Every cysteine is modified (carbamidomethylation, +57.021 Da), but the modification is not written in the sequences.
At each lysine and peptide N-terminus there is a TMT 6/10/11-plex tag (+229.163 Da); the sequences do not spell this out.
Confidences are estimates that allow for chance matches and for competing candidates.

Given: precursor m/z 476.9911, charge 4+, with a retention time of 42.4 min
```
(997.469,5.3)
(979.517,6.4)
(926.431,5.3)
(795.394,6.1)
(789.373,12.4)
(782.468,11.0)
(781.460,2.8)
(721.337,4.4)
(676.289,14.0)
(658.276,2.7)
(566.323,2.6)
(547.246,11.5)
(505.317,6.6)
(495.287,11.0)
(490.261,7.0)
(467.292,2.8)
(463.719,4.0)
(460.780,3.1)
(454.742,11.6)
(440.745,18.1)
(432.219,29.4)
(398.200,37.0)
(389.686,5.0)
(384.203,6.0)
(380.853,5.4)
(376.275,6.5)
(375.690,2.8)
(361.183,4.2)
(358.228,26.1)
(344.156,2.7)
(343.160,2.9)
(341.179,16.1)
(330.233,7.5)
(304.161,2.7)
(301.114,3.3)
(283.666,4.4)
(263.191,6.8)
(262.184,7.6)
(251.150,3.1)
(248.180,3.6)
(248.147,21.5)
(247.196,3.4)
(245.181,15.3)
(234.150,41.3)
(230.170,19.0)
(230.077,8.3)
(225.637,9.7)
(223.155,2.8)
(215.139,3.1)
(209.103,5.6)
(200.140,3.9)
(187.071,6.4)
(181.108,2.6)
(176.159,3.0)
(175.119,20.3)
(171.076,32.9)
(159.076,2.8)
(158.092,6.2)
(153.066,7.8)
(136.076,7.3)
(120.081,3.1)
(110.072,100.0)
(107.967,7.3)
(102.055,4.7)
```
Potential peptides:
1. QHADNIAHLEDAGER: confident
Modified residues: only the fixed ones
Elemental formula: C76[13C]4H126N25[15N]O28
Error: +0.7 ppm
Explained intensity: 67%
Backbone bonds with an ion: 14 of 14
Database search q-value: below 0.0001
Species: Mus musculus
Marked peaks: 102.055 = imm. E, 110.072 = imm. H, 158.092 = y1-NH3, 159.076 = internal AD-CO, 175.119 = y1, 181.108 = internal HA-CO, 187.071 = internal AD, 209.103 = internal HA, 223.155 = internal HL-CO, 230.077 = internal DN, 230.170 = whole tag, 248.147 = b2++, 251.150 = internal HL, 283.666 = b3++, 301.114 = internal ADN, 304.161 = y2, 330.233 = a1, 341.179 = b4++, 343.160 = internal DNI, 344.156 = y3-NH3, 358.228 = b1, 361.183 = y3, 389.686 = b5-NH3++, 398.200 = b5++, 432.219 = y4, 454.742 = b6++, 463.719 = y8++, 467.292 = a2, 490.261 = b7++, 495.287 = b2, 547.246 = y5, 566.323 = b3, 658.276 = y6-H2O, 676.289 = y6, 789.373 = y7, 795.394 = b5, 926.431 = y8, 979.517 = b7, 997.469 = y9

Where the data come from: The sample comes from Mus musculus. Proteins were proteolysed with trypsin. Instrument used: Q Exactive Plus. Fragmentation used: HCD.